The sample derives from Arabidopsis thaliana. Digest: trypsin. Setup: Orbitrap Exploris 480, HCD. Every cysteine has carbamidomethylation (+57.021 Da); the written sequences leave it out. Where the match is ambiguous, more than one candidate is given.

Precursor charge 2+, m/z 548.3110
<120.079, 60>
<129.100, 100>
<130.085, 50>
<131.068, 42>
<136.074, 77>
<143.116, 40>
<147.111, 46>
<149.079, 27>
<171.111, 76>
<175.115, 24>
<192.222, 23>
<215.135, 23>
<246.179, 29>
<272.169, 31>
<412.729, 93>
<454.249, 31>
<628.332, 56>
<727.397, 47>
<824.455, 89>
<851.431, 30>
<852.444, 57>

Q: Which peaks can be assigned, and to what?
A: 175.115 = y1 +R | 272.169 = y2 +P | 628.332 = y5 +DQI | 727.397 = y6 +V | 412.729 = y7^2+ +P | 171.111 = b2 +VA | 454.249 = y8-H2O^2+ | 143.116 = a2

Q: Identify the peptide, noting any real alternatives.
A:
- VATPVDQIPR 99%